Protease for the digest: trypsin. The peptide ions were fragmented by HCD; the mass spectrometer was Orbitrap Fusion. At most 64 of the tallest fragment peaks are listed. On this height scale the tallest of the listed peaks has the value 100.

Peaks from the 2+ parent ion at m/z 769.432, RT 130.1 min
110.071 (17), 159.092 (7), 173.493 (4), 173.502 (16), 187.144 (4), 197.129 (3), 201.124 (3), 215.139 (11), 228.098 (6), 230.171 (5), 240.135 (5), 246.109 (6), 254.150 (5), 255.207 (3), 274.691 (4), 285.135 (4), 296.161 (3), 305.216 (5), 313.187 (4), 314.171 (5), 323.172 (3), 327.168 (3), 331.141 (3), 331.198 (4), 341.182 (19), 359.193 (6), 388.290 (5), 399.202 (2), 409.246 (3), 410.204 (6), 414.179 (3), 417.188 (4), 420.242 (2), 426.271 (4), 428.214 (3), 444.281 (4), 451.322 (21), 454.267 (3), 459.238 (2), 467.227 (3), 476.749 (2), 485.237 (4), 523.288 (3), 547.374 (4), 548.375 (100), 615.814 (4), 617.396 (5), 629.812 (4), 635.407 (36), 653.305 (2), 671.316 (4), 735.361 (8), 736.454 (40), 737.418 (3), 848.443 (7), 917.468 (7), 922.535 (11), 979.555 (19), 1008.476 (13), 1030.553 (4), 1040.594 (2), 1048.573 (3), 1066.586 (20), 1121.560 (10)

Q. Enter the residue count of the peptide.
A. Length: 12 residues.

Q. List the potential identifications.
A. LTGSLSGWTSPK[TMTpro]
Est. probability: 99%

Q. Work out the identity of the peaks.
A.
imm W: 159.092
a2: 187.144
b2-H2O: 197.129
internal-SL: 201.124
b2: 215.139
internal-TGS-H2O: 228.098
internal-TGS: 246.109
b3-H2O: 254.150
intact tag: 305.216
internal-SGW: 331.141
a4: 331.198
b4-H2O: 341.182
b4: 359.193
y1: 451.322
b5-H2O: 454.267
y2: 548.375
y3-H2O: 617.396
y3: 635.407
y4: 736.454
y5: 922.535
y6: 979.555
y7-H2O: 1048.573
y7: 1066.586

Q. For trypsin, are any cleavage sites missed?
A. It has none.

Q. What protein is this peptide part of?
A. Aconitate hydratase, mitochondrial (Aco2, Q99KI0), residues 234 to 245.

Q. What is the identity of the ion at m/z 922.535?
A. The ion y5 accounts for m/z 922.535: the last 5 residues (WTSPK), charge 1+.

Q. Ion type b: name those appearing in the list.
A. b2 and b4.